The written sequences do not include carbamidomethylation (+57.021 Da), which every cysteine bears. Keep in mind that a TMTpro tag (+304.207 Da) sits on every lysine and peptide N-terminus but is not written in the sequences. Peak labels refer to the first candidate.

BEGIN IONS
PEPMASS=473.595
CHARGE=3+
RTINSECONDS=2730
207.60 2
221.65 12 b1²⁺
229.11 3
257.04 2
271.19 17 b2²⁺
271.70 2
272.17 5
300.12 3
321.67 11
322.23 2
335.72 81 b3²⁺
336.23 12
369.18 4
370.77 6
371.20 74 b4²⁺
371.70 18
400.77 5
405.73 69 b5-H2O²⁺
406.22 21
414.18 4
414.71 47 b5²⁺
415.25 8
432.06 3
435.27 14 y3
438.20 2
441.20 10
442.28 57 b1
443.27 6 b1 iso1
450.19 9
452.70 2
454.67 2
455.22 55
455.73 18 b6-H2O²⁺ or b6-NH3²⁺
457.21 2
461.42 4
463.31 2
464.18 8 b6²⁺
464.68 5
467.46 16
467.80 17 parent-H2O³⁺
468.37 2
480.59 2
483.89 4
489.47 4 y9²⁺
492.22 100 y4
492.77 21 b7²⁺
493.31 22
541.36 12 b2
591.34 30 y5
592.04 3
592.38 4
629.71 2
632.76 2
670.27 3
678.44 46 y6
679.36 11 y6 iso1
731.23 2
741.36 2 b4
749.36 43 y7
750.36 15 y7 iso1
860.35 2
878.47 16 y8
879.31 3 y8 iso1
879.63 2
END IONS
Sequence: HVEASVGYPR (99%)
Monoisotopic mass: 1417.7639 Da | Protein match: Putative SimX4-like protein (KY5_6983, A0A291QJW6) | Protein positions: 252-261 | Protein's organism: Streptomyces formicae | Observed mass: 1417.763 Da

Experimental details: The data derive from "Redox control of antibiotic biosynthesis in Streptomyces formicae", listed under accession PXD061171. The sample is from Streptomyces formicae. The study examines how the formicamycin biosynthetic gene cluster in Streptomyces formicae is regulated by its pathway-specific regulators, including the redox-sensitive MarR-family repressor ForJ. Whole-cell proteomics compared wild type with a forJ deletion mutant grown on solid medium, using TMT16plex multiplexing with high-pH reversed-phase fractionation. Enzyme used for proteolysis: trypsin. Mass spectrometer: Orbitrap Eclipse. Fragmentation method: CID. The fragment scans are low resolution (about ±0.5 m/z).